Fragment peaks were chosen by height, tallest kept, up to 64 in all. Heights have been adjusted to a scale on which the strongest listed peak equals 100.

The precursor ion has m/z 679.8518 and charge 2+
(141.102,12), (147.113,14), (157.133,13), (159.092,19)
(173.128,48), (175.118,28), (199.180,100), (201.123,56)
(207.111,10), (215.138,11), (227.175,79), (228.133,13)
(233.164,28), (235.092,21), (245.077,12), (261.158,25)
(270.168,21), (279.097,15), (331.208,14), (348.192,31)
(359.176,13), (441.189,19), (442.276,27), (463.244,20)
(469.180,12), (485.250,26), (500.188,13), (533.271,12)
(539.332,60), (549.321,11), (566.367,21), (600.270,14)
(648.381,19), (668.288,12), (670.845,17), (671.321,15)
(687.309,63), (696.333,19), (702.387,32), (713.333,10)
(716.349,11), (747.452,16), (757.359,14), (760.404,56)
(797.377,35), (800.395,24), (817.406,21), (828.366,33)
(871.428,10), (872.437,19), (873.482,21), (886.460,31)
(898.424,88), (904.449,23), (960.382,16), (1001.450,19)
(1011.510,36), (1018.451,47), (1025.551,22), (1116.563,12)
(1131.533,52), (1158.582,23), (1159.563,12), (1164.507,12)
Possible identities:
1. SLFITTYSDVGR [0.99]
Modifications: none
Monoisotopic mass: 1357.6878 Da
Bond coverage: 8 of 11
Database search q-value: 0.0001
Measured neutral mass: 1357.689 Da
Order not fixed by the main ion series: S1-L2, S8-D9, V10-G11
Fragment matches: 898.424 = y8, 201.123 = b2, 173.128 = a2, 1011.510 = y9, 797.377 = y7, 348.192 = b3, 175.118 = y1, 1158.582 = y10, 696.333 = y6, 670.845 = precursor-18(2+), 331.208 = y3, 533.271 = y5
Probably co-isolated: AFTHTAQYDEAISDYFR (3+), giving 485.250 = y3, 687.309 = y5, 757.359 = b7, 800.395 = y6, 871.428 = y7

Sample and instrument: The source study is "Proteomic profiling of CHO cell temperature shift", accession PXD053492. The biological material was derived from Cricetulus griseus. Enzyme: trypsin. The measurements used Orbitrap Eclipse as the mass spectrometer and HCD for fragmentation.